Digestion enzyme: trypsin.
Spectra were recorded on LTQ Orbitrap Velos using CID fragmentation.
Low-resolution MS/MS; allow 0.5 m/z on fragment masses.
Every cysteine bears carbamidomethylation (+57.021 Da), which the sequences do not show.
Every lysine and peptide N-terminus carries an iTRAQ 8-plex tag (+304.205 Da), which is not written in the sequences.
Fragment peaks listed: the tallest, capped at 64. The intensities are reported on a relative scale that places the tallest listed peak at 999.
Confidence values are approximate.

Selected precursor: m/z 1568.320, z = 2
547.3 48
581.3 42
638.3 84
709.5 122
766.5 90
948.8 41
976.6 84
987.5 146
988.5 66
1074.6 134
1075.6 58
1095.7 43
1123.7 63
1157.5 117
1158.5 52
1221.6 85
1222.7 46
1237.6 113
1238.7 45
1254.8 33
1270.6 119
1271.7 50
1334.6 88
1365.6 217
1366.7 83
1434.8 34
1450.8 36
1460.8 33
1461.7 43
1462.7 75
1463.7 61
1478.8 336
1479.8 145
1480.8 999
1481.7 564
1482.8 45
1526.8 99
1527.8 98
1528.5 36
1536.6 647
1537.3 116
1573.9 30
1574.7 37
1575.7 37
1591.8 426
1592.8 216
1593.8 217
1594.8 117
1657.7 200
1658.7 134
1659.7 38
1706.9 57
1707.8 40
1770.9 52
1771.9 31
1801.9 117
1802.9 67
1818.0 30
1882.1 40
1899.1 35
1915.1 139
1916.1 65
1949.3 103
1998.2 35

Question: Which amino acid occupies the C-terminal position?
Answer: R (arginine).

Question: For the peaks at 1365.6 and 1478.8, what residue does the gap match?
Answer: Between the peaks lies a gap of 113.2, matching leucine or isoleucine (L/I), for which the residue mass is 113.1.

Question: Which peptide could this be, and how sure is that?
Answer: EFGAGPLFNQILPLLM[+15.9949]SPTLEDQER - 0.99

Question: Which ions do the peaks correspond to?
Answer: [(547.3, "y4"), (581.3, "b2"), (638.3, "b3"), (709.5, "b4"), (766.5, "b5"), (976.6, "b7"), (987.5, "y8"), (988.5, "y8 M+1"), (1074.6, "y9"), (1075.6, "y9 M+1"), (1095.7, "a8"), (1123.7, "b8"), (1221.6, "y10"), (1222.7, "y10 M+1"), (1237.6, "b9"), (1238.7, "b9 M+1"), (1334.6, "y11"), (1365.6, "b10"), (1366.7, "b10 M+1"), (1450.8, "a11"), (1460.8, "b11-H2O"), (1461.7, "b11-NH3"), (1478.8, "b11"), (1479.8, "b11 M+1"), (1526.8, "y13-H2O"), (1527.8, "y13-H2O M+1"), (1573.9, "b12-H2O"), (1574.7, "b12-NH3"), (1575.7, "b12-NH3 M+1"), (1591.8, "b12"), (1592.8, "b12 M+1"), (1657.7, "y14"), (1658.7, "y14 M+1"), (1770.9, "y15"), (1771.9, "y15 M+1"), (1801.9, "b14"), (1802.9, "b14 M+1"), (1882.1, "y16-NH3"), (1899.1, "y16"), (1915.1, "b15"), (1916.1, "b15 M+1")]

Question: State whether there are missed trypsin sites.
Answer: The peptide contains none.

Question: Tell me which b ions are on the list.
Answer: b2, b3, b4, b5, b7, b8, b9, b10, b11, b12, b14 and b15.